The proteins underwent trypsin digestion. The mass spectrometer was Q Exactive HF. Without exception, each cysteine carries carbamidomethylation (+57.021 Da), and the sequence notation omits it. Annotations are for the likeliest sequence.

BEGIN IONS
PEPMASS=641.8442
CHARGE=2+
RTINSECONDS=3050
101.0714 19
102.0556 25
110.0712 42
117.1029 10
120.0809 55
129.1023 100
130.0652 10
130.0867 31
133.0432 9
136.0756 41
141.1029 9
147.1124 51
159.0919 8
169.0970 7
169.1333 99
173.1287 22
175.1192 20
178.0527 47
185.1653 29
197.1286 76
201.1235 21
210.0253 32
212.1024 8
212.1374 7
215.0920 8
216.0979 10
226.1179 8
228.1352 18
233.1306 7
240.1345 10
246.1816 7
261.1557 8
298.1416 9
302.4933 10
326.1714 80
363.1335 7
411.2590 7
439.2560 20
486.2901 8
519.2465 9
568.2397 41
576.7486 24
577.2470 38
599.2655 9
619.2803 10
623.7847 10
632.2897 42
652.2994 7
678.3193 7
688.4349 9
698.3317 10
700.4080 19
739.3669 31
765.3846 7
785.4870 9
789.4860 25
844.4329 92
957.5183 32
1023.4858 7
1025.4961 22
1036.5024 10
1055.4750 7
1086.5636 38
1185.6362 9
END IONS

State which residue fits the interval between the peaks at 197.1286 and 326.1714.
Gap 129.0428: glutamate (E), residue mass 129.0426.

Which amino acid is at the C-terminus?
The residue is lysine (K).

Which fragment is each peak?
147.1124 y1, 246.1816 y2, 844.4329 y7, 957.5183 y8, 1086.5636 y9, 1185.6362 y10, 197.1286 b2, 326.1714 b3, 439.2560 b4, 129.1023 y1-H2O, 130.0867 y1-NH3, 169.1333 a2, 411.2590 a4, 599.2655 int. PNCNL, 698.3317 int. PNCNLV, 102.0556 Imm-E, 133.0432 Imm-C(cam)

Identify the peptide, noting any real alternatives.
PVELPNCNLVK, probability 0.99

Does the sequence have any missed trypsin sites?
No site was missed.

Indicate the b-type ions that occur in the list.
b2, b3 and b4.